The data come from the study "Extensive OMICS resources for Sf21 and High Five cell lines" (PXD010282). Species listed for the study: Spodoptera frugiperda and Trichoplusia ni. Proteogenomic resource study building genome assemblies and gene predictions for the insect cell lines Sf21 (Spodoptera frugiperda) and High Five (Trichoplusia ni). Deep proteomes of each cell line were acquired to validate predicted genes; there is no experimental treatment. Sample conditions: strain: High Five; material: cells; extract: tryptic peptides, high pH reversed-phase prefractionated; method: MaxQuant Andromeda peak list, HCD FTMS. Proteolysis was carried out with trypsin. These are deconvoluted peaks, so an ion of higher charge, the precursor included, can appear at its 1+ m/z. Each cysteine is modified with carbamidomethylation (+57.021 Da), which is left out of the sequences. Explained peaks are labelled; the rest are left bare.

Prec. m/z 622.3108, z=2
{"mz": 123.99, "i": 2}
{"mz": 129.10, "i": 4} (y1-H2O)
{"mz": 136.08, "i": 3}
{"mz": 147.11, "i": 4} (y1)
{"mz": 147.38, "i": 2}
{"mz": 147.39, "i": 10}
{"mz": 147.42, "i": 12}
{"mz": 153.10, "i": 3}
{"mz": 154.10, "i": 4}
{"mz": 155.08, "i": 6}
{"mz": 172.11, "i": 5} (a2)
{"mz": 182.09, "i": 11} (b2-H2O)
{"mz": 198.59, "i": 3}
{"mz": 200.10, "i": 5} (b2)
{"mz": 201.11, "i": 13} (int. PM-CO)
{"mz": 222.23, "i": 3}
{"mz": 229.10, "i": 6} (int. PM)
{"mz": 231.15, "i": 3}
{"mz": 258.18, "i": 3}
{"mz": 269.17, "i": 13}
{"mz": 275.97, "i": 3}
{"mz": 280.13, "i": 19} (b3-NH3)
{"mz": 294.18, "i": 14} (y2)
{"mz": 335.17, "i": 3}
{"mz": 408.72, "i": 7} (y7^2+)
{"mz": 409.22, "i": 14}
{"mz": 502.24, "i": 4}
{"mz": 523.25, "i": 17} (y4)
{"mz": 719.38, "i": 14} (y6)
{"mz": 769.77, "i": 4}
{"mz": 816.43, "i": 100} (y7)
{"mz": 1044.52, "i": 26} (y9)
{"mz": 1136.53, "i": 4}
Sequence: QAPMPPVNDFK (near certain)
PTMs: none
Formula: C56H86N14O16S
Calculated monoisotopic mass: 1242.6067 Da
Intensity explained: 71%
Bond coverage: 6 of 10
Observed mass: 1242.607 Da
Order not fixed by the main ion series: Q1-A2, P3-M4, P6-V7, N8-D9